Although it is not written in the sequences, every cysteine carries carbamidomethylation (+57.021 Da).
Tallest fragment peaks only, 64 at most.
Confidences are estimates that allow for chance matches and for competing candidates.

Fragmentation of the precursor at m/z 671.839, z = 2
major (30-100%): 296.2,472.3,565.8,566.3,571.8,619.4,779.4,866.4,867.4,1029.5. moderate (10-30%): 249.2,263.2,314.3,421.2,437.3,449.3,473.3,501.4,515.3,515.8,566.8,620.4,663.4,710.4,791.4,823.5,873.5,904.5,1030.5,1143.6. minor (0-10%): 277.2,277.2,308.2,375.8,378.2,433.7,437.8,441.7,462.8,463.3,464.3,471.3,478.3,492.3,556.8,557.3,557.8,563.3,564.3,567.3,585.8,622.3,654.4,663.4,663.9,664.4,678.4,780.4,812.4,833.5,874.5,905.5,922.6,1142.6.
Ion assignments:
y4 472.3
y5 +F 619.4
y6 +C 779.4
y7 +S 866.4
y7 2+ 433.7
y8 +Y 1029.5
y8 2+ 515.3
y9 +L 1142.6
y9 2+ 571.8
y10 2+ +T 622.3
b3 +VTL 314.3
b5 +YS 564.3
b3-H2O 296.2
a4 449.3
y4 isotope 473.3
y5 isotope 620.4
y6 isotope 780.4
y7 isotope 867.4
y8 isotope 1030.5
Best candidate: VTLYSCFPIDK
Estimated confidence: firm, 99%
PTMs: only the fixed ones | Chemical formula: C62H95N13O18S | Calculated monoisotopic mass: 1341.6639 Da | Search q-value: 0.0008 | Residues the ladder does not order: P8-K11

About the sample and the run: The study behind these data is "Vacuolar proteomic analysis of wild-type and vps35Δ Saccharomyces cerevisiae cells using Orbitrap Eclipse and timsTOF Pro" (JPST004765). The sample was obtained from Saccharomyces cerevisiae. Conditions of this sample: strain: BY4741; material: isolated vacuoles; genotype: vps35 deletion; time: stationary phase. Cleavage enzyme: trypsin. Low-resolution MS/MS; allow 0.5 m/z on fragment masses.